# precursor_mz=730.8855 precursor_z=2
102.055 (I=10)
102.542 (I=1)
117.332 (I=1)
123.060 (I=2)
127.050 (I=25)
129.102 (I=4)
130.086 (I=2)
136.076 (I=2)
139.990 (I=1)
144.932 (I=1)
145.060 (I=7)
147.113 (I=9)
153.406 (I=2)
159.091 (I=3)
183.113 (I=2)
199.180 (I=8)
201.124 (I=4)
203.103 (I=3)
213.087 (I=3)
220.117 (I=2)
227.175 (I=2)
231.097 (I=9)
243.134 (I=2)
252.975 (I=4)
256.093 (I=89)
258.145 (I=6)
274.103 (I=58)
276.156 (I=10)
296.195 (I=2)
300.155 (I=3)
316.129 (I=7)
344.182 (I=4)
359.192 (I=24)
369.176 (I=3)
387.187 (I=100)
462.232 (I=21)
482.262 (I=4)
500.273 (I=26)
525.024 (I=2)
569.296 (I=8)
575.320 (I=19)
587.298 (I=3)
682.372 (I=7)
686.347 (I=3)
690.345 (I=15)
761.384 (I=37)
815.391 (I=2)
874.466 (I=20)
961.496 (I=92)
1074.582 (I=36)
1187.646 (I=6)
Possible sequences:
1. [Carbamyl]-TELISLADLWEK	highly likely
PTMs: carbamylation on the N-terminus; Elemental formula: C66H105N15O22; Theoretical neutral mass: 1459.7559 Da; Error: +0.4 ppm; Cleavages seen: 11 of 11; Source protein: Uncharacterized protein (NEMVEDRAFT_v1g247512, A7SUN8); Measured neutral mass: 1459.756 Da; Order not shown by the fragments: none
Annotated peaks: 387.187 = b3 | 961.496 = y8 | 256.093 = b2-H2O | 274.103 = b2 | 761.384 = y6 | 1074.582 = y9 | 500.273 = b4 | 359.192 = a3 | 462.232 = y3 | 874.466 = y7 | 575.320 = y4 | 690.345 = y5 | 276.156 = y2 | 102.055 = imm E | 147.113 = y1 | 569.296 = b5-H2O | 199.180 = LI-CO internal | 682.372 = b6-H2O | 145.060 = b1 | 316.129 = WE internal | 258.145 = y2-H2O | 201.124 = IS internal | 482.262 = b4-H2O | 129.102 = y1-H2O | 369.176 = b3-H2O | 587.298 = b5 | 300.155 = LAD internal | 159.091 = imm W | 243.134 = EL internal | 130.086 = y1-NH3 | 183.113 = IS-H2O internal | 227.175 = LI internal

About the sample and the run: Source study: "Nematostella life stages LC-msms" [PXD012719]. The sample was sourced from Nematostella vectensis. Digestion of the proteins employed trypsin. The data come from Q Exactive. These are deconvoluted peaks, so an ion of higher charge, the precursor included, can appear at its 1+ m/z.